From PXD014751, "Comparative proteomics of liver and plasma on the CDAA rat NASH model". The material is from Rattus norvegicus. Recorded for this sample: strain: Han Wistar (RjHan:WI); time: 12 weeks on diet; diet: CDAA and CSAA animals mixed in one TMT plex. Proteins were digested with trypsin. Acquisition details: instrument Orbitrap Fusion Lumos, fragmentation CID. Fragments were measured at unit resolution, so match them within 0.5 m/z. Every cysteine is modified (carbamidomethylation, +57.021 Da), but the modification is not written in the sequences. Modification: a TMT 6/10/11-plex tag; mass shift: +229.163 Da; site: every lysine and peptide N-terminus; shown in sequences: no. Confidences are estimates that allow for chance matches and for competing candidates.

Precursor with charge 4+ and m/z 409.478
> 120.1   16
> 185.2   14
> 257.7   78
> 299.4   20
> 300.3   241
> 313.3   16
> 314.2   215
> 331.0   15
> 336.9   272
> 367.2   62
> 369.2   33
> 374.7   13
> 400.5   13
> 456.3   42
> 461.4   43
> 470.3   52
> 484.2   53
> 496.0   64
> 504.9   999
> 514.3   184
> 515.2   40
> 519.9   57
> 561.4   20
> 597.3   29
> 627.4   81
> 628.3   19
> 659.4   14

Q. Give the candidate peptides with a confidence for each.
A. HFLPSQVIDHGR [almost certain, 99%]

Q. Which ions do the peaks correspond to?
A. 504.9 [y9++], 336.9 [y9+++], 314.2 [b3++], 514.3 [b2+], 627.4 [b3+], 257.7 [b2++], 367.2 [b1+], 519.9 [b7++], 484.2 [y4+], 470.3 [b6++], 461.4 [b6-H2O++], 456.3 [y8++], 515.2 [b2+ iso1], 369.2 [y3+], 597.3 [y5+], 299.4 [y5++], 628.3 [b3+ iso1], 120.1 [immonium F]

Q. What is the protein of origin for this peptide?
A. Choline dehydrogenase, mitochondrial (Chdh, Q6UPE0), residues 406 to 417 (other genes whose proteins hold it: 1).

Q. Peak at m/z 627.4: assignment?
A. m/z 627.4 is due to b3+, that is, the first 3 residues (HFL), charge 1+.

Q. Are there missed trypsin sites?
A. No missed cleavages.

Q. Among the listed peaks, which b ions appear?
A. b1, b2, b3, b6 and b7.